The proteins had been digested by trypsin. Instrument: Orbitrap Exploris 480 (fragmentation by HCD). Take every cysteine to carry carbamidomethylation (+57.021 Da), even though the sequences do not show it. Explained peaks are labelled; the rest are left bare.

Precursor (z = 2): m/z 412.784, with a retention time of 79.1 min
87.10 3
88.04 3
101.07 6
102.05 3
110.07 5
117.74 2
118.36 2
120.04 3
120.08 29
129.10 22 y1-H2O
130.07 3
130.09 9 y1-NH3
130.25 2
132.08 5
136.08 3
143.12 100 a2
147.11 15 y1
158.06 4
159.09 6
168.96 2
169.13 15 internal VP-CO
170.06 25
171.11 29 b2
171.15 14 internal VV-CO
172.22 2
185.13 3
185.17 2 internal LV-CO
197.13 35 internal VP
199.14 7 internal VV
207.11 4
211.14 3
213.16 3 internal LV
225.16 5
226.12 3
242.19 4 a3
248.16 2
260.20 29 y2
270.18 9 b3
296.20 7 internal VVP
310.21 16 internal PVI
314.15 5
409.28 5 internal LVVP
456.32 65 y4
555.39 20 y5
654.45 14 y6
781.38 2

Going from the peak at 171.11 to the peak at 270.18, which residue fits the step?
The gap comes to 99.07. The residue that fits is valine (V), residue mass 99.07.

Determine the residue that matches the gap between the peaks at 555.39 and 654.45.
Peak-to-peak difference 99.06; matches valine (V), residue mass 99.07.

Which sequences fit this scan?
{"GLVVPVIK": 0.99}